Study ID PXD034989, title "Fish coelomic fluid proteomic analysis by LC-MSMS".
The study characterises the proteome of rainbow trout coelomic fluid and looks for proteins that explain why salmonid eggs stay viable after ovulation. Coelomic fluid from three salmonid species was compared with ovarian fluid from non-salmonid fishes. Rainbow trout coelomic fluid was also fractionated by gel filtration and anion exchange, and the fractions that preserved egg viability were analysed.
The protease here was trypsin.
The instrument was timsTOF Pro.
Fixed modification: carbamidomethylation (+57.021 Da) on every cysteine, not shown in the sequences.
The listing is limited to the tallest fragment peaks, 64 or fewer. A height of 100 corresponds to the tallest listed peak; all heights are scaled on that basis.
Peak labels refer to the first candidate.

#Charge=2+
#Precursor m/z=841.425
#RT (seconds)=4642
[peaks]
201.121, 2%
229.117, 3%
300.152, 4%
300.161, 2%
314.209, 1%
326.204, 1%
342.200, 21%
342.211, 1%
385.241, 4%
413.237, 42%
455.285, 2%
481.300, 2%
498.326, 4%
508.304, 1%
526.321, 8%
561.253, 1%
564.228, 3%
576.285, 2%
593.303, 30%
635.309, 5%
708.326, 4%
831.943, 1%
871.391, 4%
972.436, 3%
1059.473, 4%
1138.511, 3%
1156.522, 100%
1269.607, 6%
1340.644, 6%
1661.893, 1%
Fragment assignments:
* 1156.52 = y10
* 413.24 = b4
* 593.30 = y5
* 342.20 = b3
* 526.32 = b5
* 1269.61 = y11
* 1340.64 = y12
* 635.31 = y11^2+
* 385.24 = a4
* 1059.47 = y9
* 708.33 = y6
* 871.39 = y7
* 498.33 = a5
* 229.12 = b2
* 972.44 = y8
* 1138.51 = y10-H2O
* 564.23 = int PSTYD
* 201.12 = a2
* 314.21 = a3
* 508.30 = b5-H2O
Candidate peptides:
  DLLALPSTYDPSAYR | 0.99
Mods: none
Intensity explained: 94%
Backbone bonds with an ion: 9 of 14
Measured neutral mass: 1680.835 Da
Residues whose order the peaks leave open: D1-L2, P11-R15